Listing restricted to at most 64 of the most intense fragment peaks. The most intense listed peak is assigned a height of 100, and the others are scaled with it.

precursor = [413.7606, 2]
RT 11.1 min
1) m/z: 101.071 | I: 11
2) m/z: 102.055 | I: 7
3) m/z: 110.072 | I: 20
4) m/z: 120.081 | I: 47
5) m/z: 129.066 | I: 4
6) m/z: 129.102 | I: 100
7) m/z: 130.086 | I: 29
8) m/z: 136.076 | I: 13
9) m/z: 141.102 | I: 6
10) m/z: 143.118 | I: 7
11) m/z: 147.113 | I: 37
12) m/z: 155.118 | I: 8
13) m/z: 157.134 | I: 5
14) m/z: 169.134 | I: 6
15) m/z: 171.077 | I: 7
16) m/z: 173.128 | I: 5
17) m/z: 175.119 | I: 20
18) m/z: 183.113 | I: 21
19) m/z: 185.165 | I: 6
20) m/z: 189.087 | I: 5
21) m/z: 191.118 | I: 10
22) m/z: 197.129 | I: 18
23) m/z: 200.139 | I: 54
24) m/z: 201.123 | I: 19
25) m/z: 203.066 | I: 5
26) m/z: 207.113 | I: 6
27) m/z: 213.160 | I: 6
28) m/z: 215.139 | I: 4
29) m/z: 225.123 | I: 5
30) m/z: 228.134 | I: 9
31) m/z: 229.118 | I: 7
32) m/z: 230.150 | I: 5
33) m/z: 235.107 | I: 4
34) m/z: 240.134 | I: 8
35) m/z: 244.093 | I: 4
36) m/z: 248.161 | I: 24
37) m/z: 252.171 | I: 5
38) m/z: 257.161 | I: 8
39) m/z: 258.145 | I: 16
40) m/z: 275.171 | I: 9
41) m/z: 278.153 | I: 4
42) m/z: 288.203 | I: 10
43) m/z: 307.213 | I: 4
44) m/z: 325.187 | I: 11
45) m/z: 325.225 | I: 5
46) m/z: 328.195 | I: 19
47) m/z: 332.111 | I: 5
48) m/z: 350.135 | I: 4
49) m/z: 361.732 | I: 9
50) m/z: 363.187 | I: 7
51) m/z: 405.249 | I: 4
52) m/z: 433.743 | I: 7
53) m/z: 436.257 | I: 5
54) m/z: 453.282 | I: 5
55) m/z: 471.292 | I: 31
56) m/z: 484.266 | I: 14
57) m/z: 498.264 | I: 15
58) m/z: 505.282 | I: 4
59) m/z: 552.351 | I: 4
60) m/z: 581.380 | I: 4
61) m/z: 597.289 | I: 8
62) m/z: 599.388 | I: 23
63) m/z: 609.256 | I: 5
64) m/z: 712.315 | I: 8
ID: NIKPVQK (almost certain)
Mods: none; Chemical formula: C37H67N11O10; Mass error: -0.7 ppm; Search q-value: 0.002; Protein: Small ribosomal subunit protein uS5 (RPS2, P25443); Organism: Saccharomyces cerevisiae; Precursor neutral mass: 825.507 Da; Specificity: one end was not made by the enzyme; Stretches of unproven order: N1-I2
Peak assignments:
101.071,imm Q
129.102,y1-H2O
130.086,y1-NH3
147.113,y1
200.139,a2
228.134,b2
257.161,y2-H2O
258.145,y2-NH3
275.171,y2
325.187,internal-PVQ
325.225,internal-KPV
405.249,precursor-NH3^2
436.257,b4-NH3
453.282,b4
471.292,y4
552.351,b5
599.388,y5

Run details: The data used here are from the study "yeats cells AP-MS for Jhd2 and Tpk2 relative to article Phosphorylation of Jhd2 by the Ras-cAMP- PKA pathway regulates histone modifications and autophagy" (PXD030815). Organism of origin: Saccharomyces cerevisiae. The proteins had been digested by trypsin. Precursors were fragmented using HCD; instrument: Q Exactive HF.